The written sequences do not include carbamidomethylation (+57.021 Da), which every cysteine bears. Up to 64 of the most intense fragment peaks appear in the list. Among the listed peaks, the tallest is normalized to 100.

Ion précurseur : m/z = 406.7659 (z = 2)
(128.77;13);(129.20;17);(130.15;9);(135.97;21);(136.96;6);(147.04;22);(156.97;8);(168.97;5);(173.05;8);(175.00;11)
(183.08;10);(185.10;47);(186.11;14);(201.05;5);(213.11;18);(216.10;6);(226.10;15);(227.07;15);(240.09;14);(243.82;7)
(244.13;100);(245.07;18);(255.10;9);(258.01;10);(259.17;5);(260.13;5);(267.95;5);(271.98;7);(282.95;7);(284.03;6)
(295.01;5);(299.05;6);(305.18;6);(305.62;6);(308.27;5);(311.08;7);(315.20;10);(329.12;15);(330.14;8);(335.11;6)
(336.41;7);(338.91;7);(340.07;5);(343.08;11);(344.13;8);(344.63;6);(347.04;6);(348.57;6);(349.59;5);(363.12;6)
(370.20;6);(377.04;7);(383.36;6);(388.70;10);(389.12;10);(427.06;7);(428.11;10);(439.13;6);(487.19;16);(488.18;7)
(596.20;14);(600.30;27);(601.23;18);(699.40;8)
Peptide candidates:
#1 IVISGVPK (tentative, 60%)
#2 LVLSGVPK (tentative, 40%)
Leucine and isoleucine cannot be told apart here.
Neutral mass: 811.517 Da
Ion assignments (top candidate):
(128.77;13) [unassigned];(129.20;17) [unassigned];(130.15;9) [unassigned];(135.97;21) [unassigned];(136.96;6) [unassigned];(147.04;22) [y1];(156.97;8) [unassigned];(168.97;5) [unassigned];(173.05;8) [unassigned];(175.00;11) [unassigned]
(183.08;10) [unassigned];(185.10;47) [a2];(186.11;14) [unassigned];(201.05;5) [unassigned];(213.11;18) [b2];(216.10;6) [unassigned];(226.10;15) [y2-H2O];(227.07;15) [y2-NH3];(240.09;14) [unassigned];(243.82;7) [unassigned]
(244.13;100) [y2];(245.07;18) [unassigned];(255.10;9) [unassigned];(258.01;10) [unassigned];(259.17;5) [unassigned];(260.13;5) [unassigned];(267.95;5) [unassigned];(271.98;7) [unassigned];(282.95;7) [unassigned];(284.03;6) [unassigned]
(295.01;5) [unassigned];(299.05;6) [unassigned];(305.18;6) [unassigned];(305.62;6) [unassigned];(308.27;5) [b3-H2O];(311.08;7) [unassigned];(315.20;10) [unassigned];(329.12;15) [unassigned];(330.14;8) [unassigned];(335.11;6) [unassigned]
(336.41;7) [unassigned];(338.91;7) [unassigned];(340.07;5) [unassigned];(343.08;11) [y3];(344.13;8) [unassigned];(344.63;6) [unassigned];(347.04;6) [unassigned];(348.57;6) [unassigned];(349.59;5) [unassigned];(363.12;6) [unassigned]
(370.20;6) [unassigned];(377.04;7) [unassigned];(383.36;6) [unassigned];(388.70;10) [unassigned];(389.12;10) [unassigned];(427.06;7) [unassigned];(428.11;10) [unassigned];(439.13;6) [unassigned];(487.19;16) [y5];(488.18;7) [y5 isotope]
(596.20;14) [unassigned];(600.30;27) [y6];(601.23;18) [unassigned];(699.40;8) [y7]

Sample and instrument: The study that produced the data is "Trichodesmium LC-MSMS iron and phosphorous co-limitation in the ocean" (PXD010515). Sampled organism(s): Trichodesmium erythraeum IMS101. Experimental condition: strain: IMS101. enzyme=trypsin. For these measurements the instrument was Orbitrap Fusion. Fragment tolerance: 0.5 m/z.